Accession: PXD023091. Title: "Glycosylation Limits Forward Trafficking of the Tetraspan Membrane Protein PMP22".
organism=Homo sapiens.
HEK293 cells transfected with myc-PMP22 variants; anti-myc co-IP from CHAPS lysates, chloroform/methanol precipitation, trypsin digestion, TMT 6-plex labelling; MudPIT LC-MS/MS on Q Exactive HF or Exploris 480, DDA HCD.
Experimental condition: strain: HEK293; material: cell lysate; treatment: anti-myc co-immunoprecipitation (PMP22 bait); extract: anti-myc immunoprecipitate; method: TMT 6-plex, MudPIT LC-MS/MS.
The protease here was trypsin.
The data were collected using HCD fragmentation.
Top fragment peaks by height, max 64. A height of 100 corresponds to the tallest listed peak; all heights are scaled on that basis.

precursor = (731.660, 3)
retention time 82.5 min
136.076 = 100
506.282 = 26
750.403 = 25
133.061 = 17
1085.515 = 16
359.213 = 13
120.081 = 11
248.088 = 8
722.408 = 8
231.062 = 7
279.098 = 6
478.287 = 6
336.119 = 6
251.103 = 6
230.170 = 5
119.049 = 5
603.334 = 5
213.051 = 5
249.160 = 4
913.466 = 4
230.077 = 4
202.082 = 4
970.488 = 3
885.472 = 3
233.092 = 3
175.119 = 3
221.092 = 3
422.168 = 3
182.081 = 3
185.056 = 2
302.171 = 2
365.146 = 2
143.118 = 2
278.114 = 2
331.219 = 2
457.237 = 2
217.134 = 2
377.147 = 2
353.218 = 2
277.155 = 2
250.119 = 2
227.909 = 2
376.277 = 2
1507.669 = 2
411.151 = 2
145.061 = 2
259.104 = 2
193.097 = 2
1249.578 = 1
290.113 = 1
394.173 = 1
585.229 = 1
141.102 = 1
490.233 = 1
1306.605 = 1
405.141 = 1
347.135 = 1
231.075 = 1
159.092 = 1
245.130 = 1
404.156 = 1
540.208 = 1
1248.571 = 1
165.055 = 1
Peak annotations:
- 133.061: y1 +N
- 248.088: y2 +D
- 411.151: y3 +Y
- 359.213: b1 +[+229.1629]-E
- 506.282: b2 +F
- 603.334: b3 +P
- 750.403: b4 +F
- 913.466: b5 +Y
- 970.488: b6 +G
- 1085.515: b7 +D
- 1248.571: b8 +Y
- 230.077: y2-18
- 231.062: y2-17
- 331.219: a1
- 478.287: a2
- 722.408: a4
- 885.472: a5
- 145.061: int(GS)
- 193.097: int(YG-28)
- 202.082: int(SN)
- 217.134: int(FP-28)
- 221.092: int(YG)
- 245.130: int(FP)
- 249.160: int(YL-28)
- 250.119: int(NY-28)
- 251.103: int(DY-28)
- 259.104: int(GSN)
- 277.155: int(YL)
- 278.114: int(NY)
- 279.098: int(DY)
- 336.119: int(YGD)
- 347.135: int(SNY-18)
- 365.146: int(SNY)
- 422.168: int(YGSN)
- 120.081: F immonium
- 136.076: Y immonium
- 230.170: whole tag
- 1249.578: b8 iso1
Best candidate: [+229.1629]-EFPFYGDYGSNYLYDN - 99%
Modifications: a TMT 6/10/11-plex tag on the N-terminus; Formula: C101[13C]4H134N19[15N]O32; Calculated monoisotopic mass: 2191.9578 Da; Intensity explained: 86%; Bond coverage: 11 of 15; Protein: Histatin-1 (HTN1, P15515); Residues: 42-57; Protein's organism: Homo sapiens; Precursor neutral mass: 2191.958 Da